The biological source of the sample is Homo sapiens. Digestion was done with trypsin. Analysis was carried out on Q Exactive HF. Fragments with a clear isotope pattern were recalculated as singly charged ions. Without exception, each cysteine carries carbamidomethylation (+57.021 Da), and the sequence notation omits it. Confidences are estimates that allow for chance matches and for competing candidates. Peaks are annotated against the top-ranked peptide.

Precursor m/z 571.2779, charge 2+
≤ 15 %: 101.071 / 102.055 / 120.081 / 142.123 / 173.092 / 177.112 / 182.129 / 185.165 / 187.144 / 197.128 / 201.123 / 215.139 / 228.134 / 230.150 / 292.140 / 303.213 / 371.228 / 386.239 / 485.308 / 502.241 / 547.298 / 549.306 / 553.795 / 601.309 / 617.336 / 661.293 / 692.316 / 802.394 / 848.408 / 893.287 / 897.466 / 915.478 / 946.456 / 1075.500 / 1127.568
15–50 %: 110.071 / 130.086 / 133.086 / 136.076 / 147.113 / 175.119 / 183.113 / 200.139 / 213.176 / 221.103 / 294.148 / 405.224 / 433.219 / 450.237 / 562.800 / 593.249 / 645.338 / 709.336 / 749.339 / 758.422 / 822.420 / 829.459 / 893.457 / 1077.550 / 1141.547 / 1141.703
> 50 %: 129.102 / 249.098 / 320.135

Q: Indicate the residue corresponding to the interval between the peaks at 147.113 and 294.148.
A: The distance between the peaks is 147.035, which fits the residue mass of methionine (M) with oxidation, 147.035.

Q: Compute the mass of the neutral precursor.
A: Computed: 1140.541 Da. Method: (m/z − 1.00728) × 2.

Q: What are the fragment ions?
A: 147.113 [y(1)], 294.148 [y(2)], 450.237 [y(4)], 549.306 [y(5)], 709.336 [y(6)], 822.420 [y(7)], 893.457 [y(8)], 249.098 [b(2)], 320.135 [b(3)], 433.219 [b(4)], 593.249 [b(5)], 692.316 [b(6)], 749.339 [b(7)], 848.408 [b(8)], 129.102 [y(1)-H2O], 130.086 [y(1)-NH3], 230.150 [y(2)-CH4SO], 386.239 [y(4)-CH4SO], 485.308 [y(5)-CH4SO], 645.338 [y(6)-CH4SO], 758.422 [y(7)-CH4SO], 829.459 [y(8)-CH4SO], 221.103 [a(2)], 292.140 [a(3)], 405.224 [a(4)], 1141.547 [precursor], 101.071 [Q immonium], 110.071 [H immonium]

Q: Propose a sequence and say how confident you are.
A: [Gln->pyro-Glu]-QHALCVGVM[Oxidation]K (confidence 0.99)

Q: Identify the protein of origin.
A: Malignant T-cell-amplified sequence 1 (MCTS1, Q9ULC4), residues 140 to 149; the same sequence is also encoded elsewhere (other genes: 1).

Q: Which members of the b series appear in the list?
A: b2, b3, b4, b5, b6, b7 and b8.

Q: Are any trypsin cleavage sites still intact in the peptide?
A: No missed sites.

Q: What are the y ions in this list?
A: y1, y2, y4, y5, y6, y7 and y8.